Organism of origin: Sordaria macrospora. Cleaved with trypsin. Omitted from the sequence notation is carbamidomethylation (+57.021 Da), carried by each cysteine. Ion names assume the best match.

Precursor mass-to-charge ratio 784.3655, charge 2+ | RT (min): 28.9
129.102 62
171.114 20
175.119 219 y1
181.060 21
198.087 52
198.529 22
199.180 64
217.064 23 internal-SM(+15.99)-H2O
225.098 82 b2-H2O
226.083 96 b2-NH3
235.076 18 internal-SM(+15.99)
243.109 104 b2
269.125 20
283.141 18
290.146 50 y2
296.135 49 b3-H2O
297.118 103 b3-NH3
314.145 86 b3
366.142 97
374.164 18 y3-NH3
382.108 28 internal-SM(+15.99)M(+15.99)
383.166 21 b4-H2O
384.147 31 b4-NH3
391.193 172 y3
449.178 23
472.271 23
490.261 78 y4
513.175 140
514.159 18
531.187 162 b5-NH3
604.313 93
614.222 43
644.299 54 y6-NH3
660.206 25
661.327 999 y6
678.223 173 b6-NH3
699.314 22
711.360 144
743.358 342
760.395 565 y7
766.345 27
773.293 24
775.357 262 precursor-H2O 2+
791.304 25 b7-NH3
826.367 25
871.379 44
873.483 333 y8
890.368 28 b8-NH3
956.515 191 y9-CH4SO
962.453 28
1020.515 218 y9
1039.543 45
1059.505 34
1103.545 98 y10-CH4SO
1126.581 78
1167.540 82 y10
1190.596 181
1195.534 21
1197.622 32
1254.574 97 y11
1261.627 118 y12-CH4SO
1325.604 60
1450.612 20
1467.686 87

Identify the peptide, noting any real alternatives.
QNASM(+15.99)M(+15.99)LVGNVTDR (0.99)